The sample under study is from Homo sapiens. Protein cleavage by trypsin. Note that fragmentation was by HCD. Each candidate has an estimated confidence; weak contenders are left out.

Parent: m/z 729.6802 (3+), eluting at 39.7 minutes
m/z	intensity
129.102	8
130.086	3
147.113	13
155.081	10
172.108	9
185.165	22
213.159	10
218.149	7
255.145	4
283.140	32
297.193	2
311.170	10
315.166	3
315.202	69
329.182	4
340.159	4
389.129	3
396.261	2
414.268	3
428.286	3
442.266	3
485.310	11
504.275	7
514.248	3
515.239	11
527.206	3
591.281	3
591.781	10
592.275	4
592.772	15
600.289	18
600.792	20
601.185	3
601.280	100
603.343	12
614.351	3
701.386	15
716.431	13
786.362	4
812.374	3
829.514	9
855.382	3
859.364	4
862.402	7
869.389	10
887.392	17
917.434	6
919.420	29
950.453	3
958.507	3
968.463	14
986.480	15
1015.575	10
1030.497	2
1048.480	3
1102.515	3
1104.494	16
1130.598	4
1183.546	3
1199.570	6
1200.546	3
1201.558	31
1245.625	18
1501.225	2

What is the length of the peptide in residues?
It has 23 residues.

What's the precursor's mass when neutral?
2186.019 Da, found by subtracting 1.00728 from the m/z and multiplying the difference by 3.

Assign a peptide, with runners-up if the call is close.
1. AGLSLSEGDGVPGQ(deam)GC(cam)SEGLPAK, 99%

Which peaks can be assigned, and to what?
y1-H2O+ at 129.102; y1-NH3+ at 130.086; y1+ at 147.113; internal-PG at 155.081; y2+ at 218.149; y3-H2O+ at 297.193; b4-H2O+ at 311.170; y3+ at 315.202; b4+ at 329.182; internal-SEGD at 389.129; a5+ at 414.268; y4+ at 428.286; b5+ at 442.266; y5+ at 485.310; y10-H2O++ at 515.239; y12-H2O++ at 592.275; y12-NH3++ at 592.772; y12++ at 601.280; y6+ at 614.351; y7+ at 701.386; b9-H2O+ at 812.374; b11-H2O+ at 968.463; b11+ at 986.480; y11+ at 1104.494; y12-H2O+ at 1183.546; y12+ at 1201.558

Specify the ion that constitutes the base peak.
m/z 601.280 is y12++: the last 12 residues (PGQGCSEGLPAK), charge 2+.

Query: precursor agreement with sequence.
m/z calculated: 729.6793. Resulting error: +1.2 ppm.

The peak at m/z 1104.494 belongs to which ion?
m/z 1104.494 is y11+: the last 11 residues (GQGCSEGLPAK), charge 1+.